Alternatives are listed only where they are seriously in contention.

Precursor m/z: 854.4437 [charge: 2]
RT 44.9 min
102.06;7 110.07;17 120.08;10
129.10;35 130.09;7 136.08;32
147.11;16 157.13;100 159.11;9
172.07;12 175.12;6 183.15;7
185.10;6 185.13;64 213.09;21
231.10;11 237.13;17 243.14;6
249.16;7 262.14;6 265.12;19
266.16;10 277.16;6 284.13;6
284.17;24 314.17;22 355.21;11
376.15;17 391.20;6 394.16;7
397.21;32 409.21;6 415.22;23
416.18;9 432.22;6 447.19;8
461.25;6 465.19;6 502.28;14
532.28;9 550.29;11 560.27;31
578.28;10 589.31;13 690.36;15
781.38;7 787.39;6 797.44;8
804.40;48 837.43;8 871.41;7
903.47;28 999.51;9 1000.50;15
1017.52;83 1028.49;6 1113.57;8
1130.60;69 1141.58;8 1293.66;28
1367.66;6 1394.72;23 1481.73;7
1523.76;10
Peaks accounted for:
102.06  imm(E)
110.07  imm(H)
120.08  imm(F)
129.10  y1-H2O
130.09  y1-NH3
136.08  imm(Y)
147.11  y1
157.13  a2
185.13  b2
213.09  internal ET-H2O
231.10  internal ET
237.13  internal TY-CO
243.14  internal IE
249.16  internal YI-CO
265.12  internal TY
266.16  y2-H2O
277.16  internal YI
284.17  y2
314.17  b3
355.21  y3
376.15  internal ETY-H2O
391.20  internal YIN
394.16  internal ETY
397.21  b4-H2O
415.22  b4
502.28  y4
550.29  a5
560.27  b5-H2O
578.28  b5
589.31  y5
690.36  y6
781.38  b14++
787.39  y7-NH3
804.40  y7
903.47  y8
999.51  y9-H2O
1017.52  y9
1113.57  y10-NH3
1130.60  y10
1293.66  y11
1394.72  y12
1523.76  y13
Sequence: AIETYINVNTSFAHK, 0.99
Modifications: none
Calculated monoisotopic mass: 1706.8628 Da
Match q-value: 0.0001
From protein: Inner membrane mitoribosome receptor MBA1, mitochondrial (MBA1, P38300)
Protein positions: 119-133
Organism: Saccharomyces cerevisiae
Measured neutral mass: 1706.873 Da

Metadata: The material is from Saccharomyces cerevisiae. The sample: material: mitochondria; genotype: fmp40 deletion; method: Orbitrap Exploris 480, DDA positive mode. Protease for the digest: trypsin. Precursors were fragmented using HCD.